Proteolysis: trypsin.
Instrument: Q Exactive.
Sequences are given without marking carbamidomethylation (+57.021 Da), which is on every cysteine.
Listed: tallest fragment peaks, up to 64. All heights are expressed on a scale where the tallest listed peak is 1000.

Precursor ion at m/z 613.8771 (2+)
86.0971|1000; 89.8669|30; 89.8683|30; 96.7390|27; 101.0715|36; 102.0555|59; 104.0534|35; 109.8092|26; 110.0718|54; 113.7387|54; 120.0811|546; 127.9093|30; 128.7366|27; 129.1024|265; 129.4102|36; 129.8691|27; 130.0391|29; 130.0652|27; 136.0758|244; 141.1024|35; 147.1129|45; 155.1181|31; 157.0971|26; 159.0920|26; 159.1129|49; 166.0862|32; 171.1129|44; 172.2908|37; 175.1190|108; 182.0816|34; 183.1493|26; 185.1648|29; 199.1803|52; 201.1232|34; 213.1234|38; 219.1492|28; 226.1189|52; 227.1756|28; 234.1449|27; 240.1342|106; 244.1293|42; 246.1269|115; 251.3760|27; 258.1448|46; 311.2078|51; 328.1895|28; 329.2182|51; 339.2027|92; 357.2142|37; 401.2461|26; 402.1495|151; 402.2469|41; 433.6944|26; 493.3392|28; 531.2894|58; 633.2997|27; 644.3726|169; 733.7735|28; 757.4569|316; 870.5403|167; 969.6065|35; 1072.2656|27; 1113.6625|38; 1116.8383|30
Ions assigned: 175.1190: y1 +R, 402.2469: y3 +NL, 531.2894: y4 +E, 644.3726: y5 +L, 757.4569: y6 +L, 870.5403: y7 +I, 969.6065: y8 +V, 1113.6625: y10 +GS, 171.1129: b2 +LG, 258.1448: b3 +S, 357.2142: b4 +V, 240.1342: b3-H2O, 339.2027: b4-H2O, 329.2182: a4, 199.1803: int IL-CO, 226.1189: int GSV-H2O, 227.1756: int IL, 244.1293: int GSV, 86.0971: immonium L/I, 102.0555: immonium E
Top candidate: LGSVILLENLR, confident, 99%
Share of listed intensity explained: 50%; Bond coverage: 9 of 10; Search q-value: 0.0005; Residues whose order the peaks leave open: N9-L10